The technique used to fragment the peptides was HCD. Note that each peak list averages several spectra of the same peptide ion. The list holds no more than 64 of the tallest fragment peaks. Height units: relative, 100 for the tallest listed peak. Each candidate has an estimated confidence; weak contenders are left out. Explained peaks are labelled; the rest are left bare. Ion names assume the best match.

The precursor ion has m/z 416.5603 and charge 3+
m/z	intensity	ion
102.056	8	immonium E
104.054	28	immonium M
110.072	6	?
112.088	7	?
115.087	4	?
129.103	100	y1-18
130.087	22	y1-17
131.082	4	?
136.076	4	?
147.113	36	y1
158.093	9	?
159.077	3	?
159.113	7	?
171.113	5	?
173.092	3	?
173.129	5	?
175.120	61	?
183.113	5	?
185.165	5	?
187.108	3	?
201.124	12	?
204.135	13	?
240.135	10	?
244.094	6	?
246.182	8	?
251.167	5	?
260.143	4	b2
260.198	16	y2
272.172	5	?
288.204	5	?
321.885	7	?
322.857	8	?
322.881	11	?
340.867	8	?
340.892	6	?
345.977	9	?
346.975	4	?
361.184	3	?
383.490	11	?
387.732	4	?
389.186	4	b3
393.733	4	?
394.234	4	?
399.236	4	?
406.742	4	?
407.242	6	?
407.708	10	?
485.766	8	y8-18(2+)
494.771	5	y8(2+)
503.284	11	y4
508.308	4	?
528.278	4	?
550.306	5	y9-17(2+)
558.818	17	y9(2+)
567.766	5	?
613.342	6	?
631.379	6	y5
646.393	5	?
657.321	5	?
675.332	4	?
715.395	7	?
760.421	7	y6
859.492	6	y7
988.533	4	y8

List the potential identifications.
* MKEVEKNEIK [99%]

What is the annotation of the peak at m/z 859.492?
m/z 859.492 corresponds to y7, i.e. the last 7 residues (VEKNEIK), charge 1+.

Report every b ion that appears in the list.
b2 and b3.